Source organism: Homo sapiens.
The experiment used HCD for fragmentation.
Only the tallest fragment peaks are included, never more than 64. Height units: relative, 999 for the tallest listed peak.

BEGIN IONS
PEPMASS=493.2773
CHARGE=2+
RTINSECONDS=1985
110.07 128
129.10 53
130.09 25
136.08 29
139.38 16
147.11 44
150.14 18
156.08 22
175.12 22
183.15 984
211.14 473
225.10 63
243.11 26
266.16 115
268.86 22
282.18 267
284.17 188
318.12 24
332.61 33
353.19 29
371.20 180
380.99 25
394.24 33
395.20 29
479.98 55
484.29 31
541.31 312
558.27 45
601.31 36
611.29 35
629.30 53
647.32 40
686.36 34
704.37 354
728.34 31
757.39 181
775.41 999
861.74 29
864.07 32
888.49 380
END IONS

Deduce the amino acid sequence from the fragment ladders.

Precursor m/z 493.2773 at 2+ works out to 984.540 Da neutral mass.

Take water plus a proton (19.018) as the start and read the y series from the C-terminus:
y1 147.11: +128.09 = K
y2 284.17: +137.06 = H
y3 371.20: +87.03 = S
y4 484.29: +113.09 = L/I
y5 541.31: +57.02 = G
y6 704.37: +163.06 = Y
y7 775.41: +71.04 = A
y8 888.49: +113.08 = L/I
Final y -> MH+: 97.06 = P

b fragments, read from the N-terminus, starting with one proton (1.007):
b2 211.14: +210.13 = a gap that could be L/I + P
b3 282.18: +71.04 = A

Result: PLAYGISHK, 984.539 Da (calculated). Telling L from I takes more than these masses.

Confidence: almost certain, 99%
Assigned peaks:
y1: 147.11
y2: 284.17
y3: 371.20
y4: 484.29
y5: 541.31
y6: 704.37
y7: 775.41
y8: 888.49
b2: 211.14
b3: 282.18
y1-H2O: 129.10
y1-NH3: 130.09
y2-H2O: 266.16
y3-H2O: 353.19
y6-H2O: 686.36
y7-H2O: 757.39
a2: 183.15
internal SH: 225.10
internal GISH: 395.20
imm. H: 110.07
imm. Y: 136.08